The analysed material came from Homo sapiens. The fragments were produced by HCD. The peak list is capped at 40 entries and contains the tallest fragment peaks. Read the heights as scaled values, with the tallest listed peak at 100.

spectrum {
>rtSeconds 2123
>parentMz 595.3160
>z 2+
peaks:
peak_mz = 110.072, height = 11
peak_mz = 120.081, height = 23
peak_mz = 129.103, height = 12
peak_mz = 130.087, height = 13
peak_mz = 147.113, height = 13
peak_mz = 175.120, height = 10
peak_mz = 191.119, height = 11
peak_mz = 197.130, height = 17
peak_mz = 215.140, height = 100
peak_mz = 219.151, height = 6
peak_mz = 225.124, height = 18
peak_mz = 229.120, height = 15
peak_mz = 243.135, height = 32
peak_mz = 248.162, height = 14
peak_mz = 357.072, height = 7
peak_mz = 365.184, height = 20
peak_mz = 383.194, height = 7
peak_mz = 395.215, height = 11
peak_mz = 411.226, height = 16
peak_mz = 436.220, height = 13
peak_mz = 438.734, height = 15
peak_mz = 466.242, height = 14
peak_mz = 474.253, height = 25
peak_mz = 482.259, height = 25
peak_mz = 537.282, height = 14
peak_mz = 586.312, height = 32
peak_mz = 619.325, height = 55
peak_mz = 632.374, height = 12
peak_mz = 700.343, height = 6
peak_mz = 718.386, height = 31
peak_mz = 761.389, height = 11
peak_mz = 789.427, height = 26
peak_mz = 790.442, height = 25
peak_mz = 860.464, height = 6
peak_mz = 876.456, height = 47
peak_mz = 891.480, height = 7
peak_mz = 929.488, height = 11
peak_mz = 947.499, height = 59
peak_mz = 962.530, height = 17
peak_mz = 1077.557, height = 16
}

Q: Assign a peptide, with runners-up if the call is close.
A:
#1 ELASAVHAYTK | near certain, 99%

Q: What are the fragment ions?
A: 110.072 Imm-H, 129.103 y1-H2O, 130.087 y1-NH3, 147.113 y1, 215.140 a2, 225.124 b2-H2O, 243.135 b2, 248.162 y2, 383.194 b4-H2O, 395.215 y7²⁺, 411.226 y3, 438.734 y8²⁺, 474.253 y9²⁺, 482.259 y4, 586.312 prec-H2O²⁺, 619.325 y5, 718.386 y6, 761.389 b8-H2O, 789.427 y7, 876.456 y8, 929.488 y9-H2O, 947.499 y9

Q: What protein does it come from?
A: Gamma-tubulin complex component 3 (TUBGCP3, Q96CW5), residues 395 to 405.

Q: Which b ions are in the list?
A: b2.

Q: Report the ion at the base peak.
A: m/z 215.140 represents a2, namely the first 2 residues (EL), charge 1+, minus CO.

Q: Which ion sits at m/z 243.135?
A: At m/z 243.135 the ion is b2, which denotes the first 2 residues (EL), charge 1+.